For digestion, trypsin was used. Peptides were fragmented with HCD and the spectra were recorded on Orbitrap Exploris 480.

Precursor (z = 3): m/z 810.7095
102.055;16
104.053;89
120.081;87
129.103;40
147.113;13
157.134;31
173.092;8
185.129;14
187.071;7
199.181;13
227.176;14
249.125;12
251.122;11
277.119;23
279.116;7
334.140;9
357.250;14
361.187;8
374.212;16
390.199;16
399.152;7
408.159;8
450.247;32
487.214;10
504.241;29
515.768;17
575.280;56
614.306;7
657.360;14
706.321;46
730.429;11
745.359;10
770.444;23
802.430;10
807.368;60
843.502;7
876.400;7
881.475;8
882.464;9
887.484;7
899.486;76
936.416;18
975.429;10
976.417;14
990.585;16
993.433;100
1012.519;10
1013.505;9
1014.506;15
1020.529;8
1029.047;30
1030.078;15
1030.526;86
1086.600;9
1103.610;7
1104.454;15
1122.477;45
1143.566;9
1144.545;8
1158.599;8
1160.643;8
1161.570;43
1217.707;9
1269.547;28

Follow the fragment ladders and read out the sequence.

The precursor appears at m/z 810.7095 with charge 3+; its neutral mass is 2429.107 Da.

With water plus a proton (19.018) as the starting point, the y ladder from the C-terminus reads:
y1 147.113: +128.095 = K
y3 390.199: +243.086 = a gap that could be D + Q, or E + N, or G + W
y4 504.241: +114.042 = N
y5 575.280: +71.039 = A
y6 706.321: +131.041 = M
y7 807.368: +101.047 = T
y8 936.416: +129.048 = E
y9 993.433: +57.017 = G
y10 1122.477: +129.044 = E
y11 1269.547: +147.070 = F
From the last y ion to the intact peptide (MH+): 1160.57 = a gap that this step does not resolve

b series, reading in from the N-terminus, initial value a proton (1.007):
b2 173.092: +172.085 = a gap that could be A + T
b? 657.360: +484.268 = a gap that this step does not resolve
b? 770.444: +113.084 = L/I
b? 899.486: +129.042 = E
b? 1030.526: +131.040 = M
b? 1161.570: +131.044 = M

The steps fix [172.085][484.268]LEMMFEGETMAN[243.086]K, where a mass stands for residues that they leave open. L = Leu or Ile.

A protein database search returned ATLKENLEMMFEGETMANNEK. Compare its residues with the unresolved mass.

- AT: calculated 172.085, observed 172.085
- LKEN: calculated 484.265, observed 484.268
- NE: calculated 243.086, observed 243.086
Peptide mass: 2429.091 Da (calculated).

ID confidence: near certain, 99%
Peaks accounted for: 102.055 -> imm E; 104.053 -> imm M; 120.081 -> imm F; 129.103 -> y1-H2O; 147.113 -> y1; 173.092 -> b2; 187.071 -> internal EG; 249.125 -> internal FE-CO; 251.122 -> internal MF-CO; 277.119 -> internal FE; 279.116 -> internal MF; 334.140 -> internal FEG; 390.199 -> y3; 408.159 -> internal MFE; 450.247 -> b8 2+; 487.214 -> y4-NH3; 504.241 -> y4; 515.768 -> b9 2+; 575.280 -> y5; 657.360 -> b6; 706.321 -> y6; 770.444 -> b7; 807.368 -> y7; 881.475 -> b8-H2O; 882.464 -> b8-NH3; 899.486 -> b8; 936.416 -> y8; 975.429 -> y9-H2O; 993.433 -> y9; 1012.519 -> b9-H2O; 1013.505 -> b9-NH3; 1030.526 -> b9; 1122.477 -> y10; 1143.566 -> b10-H2O; 1144.545 -> b10-NH3; 1161.570 -> b10; 1269.547 -> y11